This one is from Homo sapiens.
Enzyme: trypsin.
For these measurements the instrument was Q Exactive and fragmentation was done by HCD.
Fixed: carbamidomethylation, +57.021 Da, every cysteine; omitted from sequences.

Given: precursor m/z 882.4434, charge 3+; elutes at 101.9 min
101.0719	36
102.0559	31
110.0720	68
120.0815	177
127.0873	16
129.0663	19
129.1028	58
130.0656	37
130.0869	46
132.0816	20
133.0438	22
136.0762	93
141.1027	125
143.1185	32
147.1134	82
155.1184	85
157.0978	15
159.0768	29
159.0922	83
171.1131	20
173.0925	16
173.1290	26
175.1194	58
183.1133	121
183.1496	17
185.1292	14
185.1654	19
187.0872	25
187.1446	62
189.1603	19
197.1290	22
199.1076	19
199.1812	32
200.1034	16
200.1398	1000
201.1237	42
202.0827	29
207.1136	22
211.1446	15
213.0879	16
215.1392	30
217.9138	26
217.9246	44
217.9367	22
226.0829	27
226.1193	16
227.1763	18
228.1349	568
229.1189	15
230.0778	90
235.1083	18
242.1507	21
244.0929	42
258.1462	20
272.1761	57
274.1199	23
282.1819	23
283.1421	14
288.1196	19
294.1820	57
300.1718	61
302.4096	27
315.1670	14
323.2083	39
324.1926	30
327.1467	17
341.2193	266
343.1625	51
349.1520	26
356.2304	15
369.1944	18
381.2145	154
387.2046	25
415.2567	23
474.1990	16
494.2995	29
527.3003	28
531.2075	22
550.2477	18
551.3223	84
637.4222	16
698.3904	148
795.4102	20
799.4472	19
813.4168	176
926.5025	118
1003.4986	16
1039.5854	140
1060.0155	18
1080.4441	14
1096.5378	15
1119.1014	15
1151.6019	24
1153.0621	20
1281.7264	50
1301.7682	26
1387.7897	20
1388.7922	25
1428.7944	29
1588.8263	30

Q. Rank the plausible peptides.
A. NILWSAENECFK(gg)LIDFGLSFK (prob. 99%)

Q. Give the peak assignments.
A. 200.1398 is a2, 228.1349 is b2, 341.2193 is b3, 120.0815 is immonium F, 813.4168 is y7, 381.2145 is y3, 698.3904 is y6, 1039.5854 is y9, 183.1133 is LS-H2O internal, 926.5025 is y8, 551.3223 is y5, 159.0922 is immonium W, 147.1134 is y1, 300.1718 is LW internal, 129.1028 is y1-H2O, 294.1820 is y2, 272.1761 is LW-CO internal, 1281.7264 is y10, 130.0869 is y1-NH3, 201.1237 is LS internal, 244.0929 is EN internal, 323.2083 is b3-H2O, 199.1812 is IL-CO internal, 143.1185 is GL-CO internal, 102.0559 is immonium E, 324.1926 is b3-NH3, 1588.8263 is y12, 1428.7944 is y11, 494.2995 is y4, 159.0768 is SA internal, 527.3003 is b4, 226.0829 is EN-H2O internal, 173.1290 is LS-CO internal, 387.2046 is LWS internal, 274.1199 is WS internal, 207.1136 is SF-CO internal, 133.0438 is immonium C(cam), 258.1462 is GLS internal, 1153.0621 is y18++, 171.1131 is GL internal, 795.4102 is y7-H2O, 288.1196 is SAE internal, 235.1083 is SF internal, 227.1763 is IL internal, 369.1944 is LWS-H2O internal, 1060.0155 is y17++, 550.2477 is CFK(gg) internal, 474.1990 is WSAE internal, 356.2304 is K(gg)L internal, 229.1189 is ID internal

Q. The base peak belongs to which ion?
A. m/z 200.1398 = a2; the first 2 residues (NI), charge 1+, minus CO.

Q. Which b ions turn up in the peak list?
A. b2, b3 and b4.